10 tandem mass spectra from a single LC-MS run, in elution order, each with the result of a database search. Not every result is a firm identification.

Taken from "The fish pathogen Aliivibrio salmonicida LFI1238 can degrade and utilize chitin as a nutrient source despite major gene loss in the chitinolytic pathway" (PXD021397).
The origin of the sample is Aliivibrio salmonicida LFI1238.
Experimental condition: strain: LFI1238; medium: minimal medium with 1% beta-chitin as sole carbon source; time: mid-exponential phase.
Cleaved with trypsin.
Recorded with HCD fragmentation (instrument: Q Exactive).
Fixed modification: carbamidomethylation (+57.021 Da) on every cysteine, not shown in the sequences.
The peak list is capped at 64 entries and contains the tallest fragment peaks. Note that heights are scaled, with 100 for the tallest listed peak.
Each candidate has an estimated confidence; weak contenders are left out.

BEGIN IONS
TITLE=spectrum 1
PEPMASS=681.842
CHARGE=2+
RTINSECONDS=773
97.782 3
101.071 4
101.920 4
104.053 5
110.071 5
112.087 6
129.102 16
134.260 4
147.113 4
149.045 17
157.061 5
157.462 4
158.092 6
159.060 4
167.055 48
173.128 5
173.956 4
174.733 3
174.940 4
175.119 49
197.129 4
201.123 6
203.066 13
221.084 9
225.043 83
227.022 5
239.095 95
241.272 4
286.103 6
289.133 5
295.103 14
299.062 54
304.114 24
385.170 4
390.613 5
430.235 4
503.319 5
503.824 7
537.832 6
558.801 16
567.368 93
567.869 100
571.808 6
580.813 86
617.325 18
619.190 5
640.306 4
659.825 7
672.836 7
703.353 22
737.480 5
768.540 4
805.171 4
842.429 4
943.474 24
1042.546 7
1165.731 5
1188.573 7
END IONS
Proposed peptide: SDTVTRPTQAMR (confidence 0.85)
Order taken from the database: S1-D2, V4-T5, P7-M11
What each peak is: y1 = 175.119; y6 = 703.353; y7++ = 430.235; y10++ = 580.813; b2 = 203.066; b3 = 304.114; b11 = 1188.573; y1-NH3 = 158.092; y2-NH3 = 289.133; y7-NH3 = 842.429; y8-NH3 = 943.474; y9-NH3 = 1042.546; y10-H2O++ = 571.808; b3-H2O = 286.103; b4-H2O = 385.170; prec-H2O++ = 672.836; immonium Q = 101.071; immonium M = 104.053; immonium R-NH3 = 112.087

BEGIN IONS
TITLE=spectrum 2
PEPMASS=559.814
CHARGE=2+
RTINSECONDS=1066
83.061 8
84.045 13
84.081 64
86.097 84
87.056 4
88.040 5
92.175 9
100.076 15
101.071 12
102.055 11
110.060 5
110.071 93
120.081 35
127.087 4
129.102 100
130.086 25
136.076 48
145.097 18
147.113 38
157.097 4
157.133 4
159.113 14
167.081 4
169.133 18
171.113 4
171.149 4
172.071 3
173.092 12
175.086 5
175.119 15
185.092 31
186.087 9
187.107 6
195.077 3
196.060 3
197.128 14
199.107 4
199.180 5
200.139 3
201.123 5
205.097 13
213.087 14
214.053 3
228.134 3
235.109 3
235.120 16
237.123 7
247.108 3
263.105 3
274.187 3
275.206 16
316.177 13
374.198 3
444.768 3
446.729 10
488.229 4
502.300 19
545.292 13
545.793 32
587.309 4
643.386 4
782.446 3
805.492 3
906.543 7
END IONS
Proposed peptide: DPTGNVFIKK (confidence 0.70)
What each peak is: y1 = 147.113; y2 = 275.206; y7 = 805.492; y8 = 906.543; y9++ = 502.300; b2 = 213.087; y1-H2O = 129.102; y1-NH3 = 130.086; y8-H2O++ = 444.768; b2-H2O = 195.077; a1 = 88.040; a2 = 185.092; immonium K-NH3 = 84.081; immonium L/I = 86.097; immonium N = 87.056; immonium F = 120.081

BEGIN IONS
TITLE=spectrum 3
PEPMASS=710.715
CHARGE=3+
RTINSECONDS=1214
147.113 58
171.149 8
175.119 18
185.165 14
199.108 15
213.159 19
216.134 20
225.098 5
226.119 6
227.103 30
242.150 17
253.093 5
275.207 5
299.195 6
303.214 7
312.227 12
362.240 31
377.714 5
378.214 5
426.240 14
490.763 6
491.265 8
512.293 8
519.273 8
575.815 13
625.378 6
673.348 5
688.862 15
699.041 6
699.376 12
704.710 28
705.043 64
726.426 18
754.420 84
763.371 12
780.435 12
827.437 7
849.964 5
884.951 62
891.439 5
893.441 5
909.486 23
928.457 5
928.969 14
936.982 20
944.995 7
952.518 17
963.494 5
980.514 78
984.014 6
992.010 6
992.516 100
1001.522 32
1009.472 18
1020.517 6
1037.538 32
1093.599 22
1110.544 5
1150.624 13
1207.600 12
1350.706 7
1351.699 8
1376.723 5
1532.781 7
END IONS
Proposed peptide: unidentified

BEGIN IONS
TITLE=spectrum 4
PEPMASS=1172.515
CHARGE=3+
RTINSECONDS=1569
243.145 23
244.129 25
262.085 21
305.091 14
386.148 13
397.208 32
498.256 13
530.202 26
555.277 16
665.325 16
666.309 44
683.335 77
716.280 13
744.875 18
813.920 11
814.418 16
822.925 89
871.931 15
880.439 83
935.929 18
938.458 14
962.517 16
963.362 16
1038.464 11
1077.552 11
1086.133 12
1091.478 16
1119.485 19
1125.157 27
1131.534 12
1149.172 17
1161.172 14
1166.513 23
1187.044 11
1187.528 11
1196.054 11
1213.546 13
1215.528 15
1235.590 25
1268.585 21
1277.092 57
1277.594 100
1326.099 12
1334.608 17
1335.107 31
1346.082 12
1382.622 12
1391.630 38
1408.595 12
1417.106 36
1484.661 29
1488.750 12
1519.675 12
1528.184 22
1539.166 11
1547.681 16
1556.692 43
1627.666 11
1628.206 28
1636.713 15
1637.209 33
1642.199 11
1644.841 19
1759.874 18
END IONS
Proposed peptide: not identified

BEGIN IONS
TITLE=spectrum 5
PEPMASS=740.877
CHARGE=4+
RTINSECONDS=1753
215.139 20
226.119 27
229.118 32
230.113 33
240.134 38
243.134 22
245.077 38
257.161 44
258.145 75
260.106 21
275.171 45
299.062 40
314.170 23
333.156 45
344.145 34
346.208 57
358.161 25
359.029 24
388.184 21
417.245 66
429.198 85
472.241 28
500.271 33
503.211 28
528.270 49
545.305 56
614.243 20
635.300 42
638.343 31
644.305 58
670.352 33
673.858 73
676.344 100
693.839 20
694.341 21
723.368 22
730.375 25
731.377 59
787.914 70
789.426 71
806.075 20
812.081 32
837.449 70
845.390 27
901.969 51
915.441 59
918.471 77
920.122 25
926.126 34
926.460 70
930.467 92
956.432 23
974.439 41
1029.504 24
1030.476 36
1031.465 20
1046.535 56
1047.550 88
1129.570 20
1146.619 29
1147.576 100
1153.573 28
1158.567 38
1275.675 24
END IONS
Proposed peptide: none found

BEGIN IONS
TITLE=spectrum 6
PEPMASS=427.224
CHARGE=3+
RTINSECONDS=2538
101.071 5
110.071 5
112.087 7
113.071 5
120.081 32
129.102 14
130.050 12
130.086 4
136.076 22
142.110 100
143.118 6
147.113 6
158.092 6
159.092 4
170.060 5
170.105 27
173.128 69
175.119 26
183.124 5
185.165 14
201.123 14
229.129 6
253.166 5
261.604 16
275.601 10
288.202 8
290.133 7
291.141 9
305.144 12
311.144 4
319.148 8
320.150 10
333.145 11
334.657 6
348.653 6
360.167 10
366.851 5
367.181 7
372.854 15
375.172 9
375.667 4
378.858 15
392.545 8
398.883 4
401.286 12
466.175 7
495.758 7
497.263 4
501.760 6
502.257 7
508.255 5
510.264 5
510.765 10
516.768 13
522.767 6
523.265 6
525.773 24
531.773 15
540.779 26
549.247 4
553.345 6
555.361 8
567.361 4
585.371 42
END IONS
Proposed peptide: unassigned

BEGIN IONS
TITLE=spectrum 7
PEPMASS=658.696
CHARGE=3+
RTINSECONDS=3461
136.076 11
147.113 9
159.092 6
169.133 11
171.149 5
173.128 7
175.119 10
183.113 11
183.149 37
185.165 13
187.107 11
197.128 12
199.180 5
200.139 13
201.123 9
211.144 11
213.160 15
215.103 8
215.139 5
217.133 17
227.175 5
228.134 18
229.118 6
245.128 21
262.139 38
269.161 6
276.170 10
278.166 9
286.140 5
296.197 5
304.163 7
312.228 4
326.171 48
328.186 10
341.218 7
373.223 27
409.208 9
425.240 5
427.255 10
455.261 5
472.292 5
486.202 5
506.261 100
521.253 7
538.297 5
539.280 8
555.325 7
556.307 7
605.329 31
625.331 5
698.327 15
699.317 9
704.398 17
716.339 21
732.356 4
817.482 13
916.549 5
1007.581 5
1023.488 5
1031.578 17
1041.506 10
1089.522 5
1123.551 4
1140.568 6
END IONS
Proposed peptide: no peptide assigned

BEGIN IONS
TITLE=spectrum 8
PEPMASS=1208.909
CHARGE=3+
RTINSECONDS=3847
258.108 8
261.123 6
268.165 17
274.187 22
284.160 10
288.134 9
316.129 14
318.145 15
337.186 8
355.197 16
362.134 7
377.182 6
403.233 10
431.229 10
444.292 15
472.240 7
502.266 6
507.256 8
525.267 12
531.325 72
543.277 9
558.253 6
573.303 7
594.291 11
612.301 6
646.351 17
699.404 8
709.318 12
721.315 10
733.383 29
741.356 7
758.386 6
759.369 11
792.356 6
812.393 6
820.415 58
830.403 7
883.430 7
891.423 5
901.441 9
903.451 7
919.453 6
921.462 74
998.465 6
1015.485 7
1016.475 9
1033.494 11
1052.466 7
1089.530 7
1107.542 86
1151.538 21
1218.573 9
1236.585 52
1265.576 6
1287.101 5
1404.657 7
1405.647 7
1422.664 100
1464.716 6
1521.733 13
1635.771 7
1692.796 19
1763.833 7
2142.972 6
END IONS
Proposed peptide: no reliable match

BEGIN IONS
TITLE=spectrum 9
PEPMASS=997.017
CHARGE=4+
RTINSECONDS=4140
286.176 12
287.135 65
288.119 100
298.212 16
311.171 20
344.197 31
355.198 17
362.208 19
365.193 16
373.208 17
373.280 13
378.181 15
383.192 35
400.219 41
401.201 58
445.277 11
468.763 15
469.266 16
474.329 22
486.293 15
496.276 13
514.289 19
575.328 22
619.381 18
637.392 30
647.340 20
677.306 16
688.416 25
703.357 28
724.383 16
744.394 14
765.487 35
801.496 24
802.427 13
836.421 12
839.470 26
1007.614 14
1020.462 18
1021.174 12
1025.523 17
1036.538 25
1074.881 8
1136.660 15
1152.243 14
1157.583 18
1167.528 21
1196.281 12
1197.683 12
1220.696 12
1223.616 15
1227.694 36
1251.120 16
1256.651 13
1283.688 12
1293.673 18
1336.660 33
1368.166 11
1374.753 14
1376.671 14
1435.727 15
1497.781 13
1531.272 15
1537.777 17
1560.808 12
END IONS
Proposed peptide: no confident match

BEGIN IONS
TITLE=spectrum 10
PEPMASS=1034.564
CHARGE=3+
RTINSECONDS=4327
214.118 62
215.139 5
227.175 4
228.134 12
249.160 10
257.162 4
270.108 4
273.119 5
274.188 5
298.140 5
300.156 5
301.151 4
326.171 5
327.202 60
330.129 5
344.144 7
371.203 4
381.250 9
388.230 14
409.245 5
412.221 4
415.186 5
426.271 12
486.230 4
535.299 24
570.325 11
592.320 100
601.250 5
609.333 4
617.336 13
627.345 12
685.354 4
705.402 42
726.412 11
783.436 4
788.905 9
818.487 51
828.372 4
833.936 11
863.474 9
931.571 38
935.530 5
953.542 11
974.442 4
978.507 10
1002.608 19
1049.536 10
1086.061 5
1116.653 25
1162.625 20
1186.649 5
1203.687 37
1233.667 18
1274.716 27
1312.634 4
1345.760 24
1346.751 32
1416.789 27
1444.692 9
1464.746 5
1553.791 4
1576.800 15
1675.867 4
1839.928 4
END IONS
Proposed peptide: no confident match